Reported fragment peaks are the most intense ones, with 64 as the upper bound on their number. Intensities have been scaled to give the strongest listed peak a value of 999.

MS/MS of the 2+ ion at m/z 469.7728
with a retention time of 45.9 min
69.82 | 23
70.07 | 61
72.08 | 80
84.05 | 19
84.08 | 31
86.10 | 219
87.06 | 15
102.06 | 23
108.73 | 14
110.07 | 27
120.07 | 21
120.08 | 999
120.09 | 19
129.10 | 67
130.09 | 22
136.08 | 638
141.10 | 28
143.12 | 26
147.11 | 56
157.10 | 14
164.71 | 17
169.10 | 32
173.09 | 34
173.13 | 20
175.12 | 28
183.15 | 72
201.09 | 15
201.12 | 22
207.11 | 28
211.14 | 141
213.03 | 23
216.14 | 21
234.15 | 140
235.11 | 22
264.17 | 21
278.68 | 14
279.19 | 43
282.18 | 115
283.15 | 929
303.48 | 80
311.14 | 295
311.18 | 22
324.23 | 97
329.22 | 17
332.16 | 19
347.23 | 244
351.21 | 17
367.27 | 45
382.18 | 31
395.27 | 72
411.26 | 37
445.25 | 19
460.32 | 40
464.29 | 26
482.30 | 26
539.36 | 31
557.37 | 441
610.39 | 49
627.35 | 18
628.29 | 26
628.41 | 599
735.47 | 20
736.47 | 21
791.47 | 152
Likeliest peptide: FYAPILSK
Certainty: 0.99
Other possibilities: none in contention
Elemental formula: C47H71N9O11
Intensity explained: 89%
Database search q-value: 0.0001
Source protein: Exportin-1 (emb, Q9TVM2)
Position in protein: 400-407
Species: Drosophila melanogaster
Residues whose order the peaks leave open: none
Annotation: 70.07 [immonium P] | 84.08 [immonium K-NH3] | 86.10 [immonium L/I] | 120.08 [immonium F] | 129.10 [y1-H2O] | 130.09 [y1-NH3] | 136.08 [immonium Y] | 141.10 [int AP-CO] | 147.11 [y1] | 169.10 [int AP] | 173.13 [int LS-CO] | 183.15 [int PI-CO] | 201.12 [int LS] | 207.11 [int YA-CO] | 211.14 [int PI] | 216.14 [y2-H2O] | 234.15 [y2] | 235.11 [int YA] | 279.19 [y5++] | 282.18 [int API] | 283.15 [a2] | 311.14 [b2] | 324.23 [int PIL] | 329.22 [y3-H2O] | 332.16 [int YAP] | 347.23 [y3] | 382.18 [b3] | 395.27 [int APIL] | 411.26 [int PILS] | 460.32 [y4] | 539.36 [y5-H2O] | 557.37 [y5] | 610.39 [y6-H2O] | 628.41 [y6] | 791.47 [y7]

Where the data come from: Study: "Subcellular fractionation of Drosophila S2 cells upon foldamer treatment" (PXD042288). The sample was prepared from Drosophila melanogaster. Experimental condition: material: cultured cells; medium: Schneider's Drosophila medium; time: 48 h. Proteolysis was carried out with trypsin. Acquisition details: instrument Q Exactive HF, fragmentation HCD.